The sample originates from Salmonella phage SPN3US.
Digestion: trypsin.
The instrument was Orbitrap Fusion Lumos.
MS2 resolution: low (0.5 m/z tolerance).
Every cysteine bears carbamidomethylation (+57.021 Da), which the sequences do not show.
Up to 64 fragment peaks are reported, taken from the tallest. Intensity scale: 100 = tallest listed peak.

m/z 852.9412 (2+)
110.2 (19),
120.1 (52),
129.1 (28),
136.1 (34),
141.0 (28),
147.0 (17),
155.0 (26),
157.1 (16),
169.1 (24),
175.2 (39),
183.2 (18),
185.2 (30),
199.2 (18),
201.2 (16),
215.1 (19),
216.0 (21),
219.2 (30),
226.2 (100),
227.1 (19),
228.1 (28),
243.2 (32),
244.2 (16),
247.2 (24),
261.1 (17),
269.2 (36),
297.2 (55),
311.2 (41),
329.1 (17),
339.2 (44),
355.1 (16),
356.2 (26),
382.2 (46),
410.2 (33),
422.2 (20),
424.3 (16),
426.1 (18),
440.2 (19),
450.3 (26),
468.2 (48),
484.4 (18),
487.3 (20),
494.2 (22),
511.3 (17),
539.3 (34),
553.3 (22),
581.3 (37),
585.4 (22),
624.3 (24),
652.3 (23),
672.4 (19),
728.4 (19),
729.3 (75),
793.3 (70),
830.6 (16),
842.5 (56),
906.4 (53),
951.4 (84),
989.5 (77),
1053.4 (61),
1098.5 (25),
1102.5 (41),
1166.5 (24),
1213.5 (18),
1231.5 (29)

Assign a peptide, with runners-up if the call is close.
#1 APGALELFLGNAGTAM[+15.9949]R	very strong, 99%

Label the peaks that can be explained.
imm F at 120.1, a2 at 141.0, y1-H2O at 157.1, b2 at 169.1, y1 at 175.2, b3 at 226.2, a4 at 269.2, b4 at 297.2, a5 at 382.2, b5 at 410.2, y4 at 494.2, a6 at 511.3, b6 at 539.3, a7 at 624.3, b7 at 652.3, y8 at 793.3, y9 at 906.4, y10 at 1053.4, y11 at 1166.5

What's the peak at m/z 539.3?
m/z 539.3 = b6; the first 6 residues (APGALE), charge 1+.

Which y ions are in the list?
y1, y4, y8, y9, y10 and y11.